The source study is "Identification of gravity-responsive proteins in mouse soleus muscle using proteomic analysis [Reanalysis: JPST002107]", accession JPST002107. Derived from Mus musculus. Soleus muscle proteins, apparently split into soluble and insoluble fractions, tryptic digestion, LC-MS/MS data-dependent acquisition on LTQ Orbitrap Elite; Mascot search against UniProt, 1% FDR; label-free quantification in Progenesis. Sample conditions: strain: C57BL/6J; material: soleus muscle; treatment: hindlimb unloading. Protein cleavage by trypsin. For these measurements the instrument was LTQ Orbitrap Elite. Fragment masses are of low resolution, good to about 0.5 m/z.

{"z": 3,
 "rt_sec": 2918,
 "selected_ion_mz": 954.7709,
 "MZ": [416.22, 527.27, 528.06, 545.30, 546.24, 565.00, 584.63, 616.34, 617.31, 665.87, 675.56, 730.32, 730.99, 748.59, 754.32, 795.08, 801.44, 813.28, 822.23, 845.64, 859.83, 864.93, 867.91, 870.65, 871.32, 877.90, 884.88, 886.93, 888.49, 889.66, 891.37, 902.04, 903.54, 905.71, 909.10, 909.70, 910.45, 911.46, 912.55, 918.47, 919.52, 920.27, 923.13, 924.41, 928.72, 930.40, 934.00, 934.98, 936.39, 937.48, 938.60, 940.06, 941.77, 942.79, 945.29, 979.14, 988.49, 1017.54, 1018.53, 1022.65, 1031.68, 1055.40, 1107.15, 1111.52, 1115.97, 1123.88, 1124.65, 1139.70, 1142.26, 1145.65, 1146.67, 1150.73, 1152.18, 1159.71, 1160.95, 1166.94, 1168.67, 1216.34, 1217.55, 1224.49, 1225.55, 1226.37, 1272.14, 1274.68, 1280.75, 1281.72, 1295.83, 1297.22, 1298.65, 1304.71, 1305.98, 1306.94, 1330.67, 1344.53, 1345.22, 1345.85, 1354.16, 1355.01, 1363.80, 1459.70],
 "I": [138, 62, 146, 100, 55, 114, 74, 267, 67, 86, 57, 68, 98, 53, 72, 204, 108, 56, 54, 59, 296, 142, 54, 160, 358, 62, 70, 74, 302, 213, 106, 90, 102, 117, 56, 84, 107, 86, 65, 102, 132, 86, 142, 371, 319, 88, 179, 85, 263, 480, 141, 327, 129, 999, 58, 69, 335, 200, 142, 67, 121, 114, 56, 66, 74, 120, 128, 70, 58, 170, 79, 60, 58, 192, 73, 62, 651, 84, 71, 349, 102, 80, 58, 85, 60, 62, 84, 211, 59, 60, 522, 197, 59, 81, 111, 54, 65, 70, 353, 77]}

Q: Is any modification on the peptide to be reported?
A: Yes, modified as follows: carbamidomethylation on C3 and carbamidomethylation on K17.

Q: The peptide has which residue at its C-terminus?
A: Arginine, R.

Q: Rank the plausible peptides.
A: HDC(cam)DLLREQYEEEQESK(cam)AELQR
Posterior probability: 90%

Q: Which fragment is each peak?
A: 1305.98 y20^2+ | 1224.49 b19^2+ | 888.49 y7 | 859.83 b13^2+ | 616.34 y5 | 889.66 y7 isotope | 795.08 b12^2+ | 1017.54 y8 | 1145.65 y9 | 528.06 b4 | 1018.53 y8 isotope | 416.22 y3 | 1031.68 b16^2+ | 1123.88 b17^2+ | 801.44 y6 | 910.45 b7 | 545.30 y4 | 665.87 b10^2+ | 1274.68 y10 | 1344.53 b21^2+ | 1146.67 y9 isotope | 1459.70 b11 | 754.32 b6 | 730.32 b11^2+ | 617.31 y5 isotope | 1111.52 y17^2+ | 1354.16 y21-18^2+ | 527.27 y4-18 | 1280.75 b20^2+ | 1330.67 b10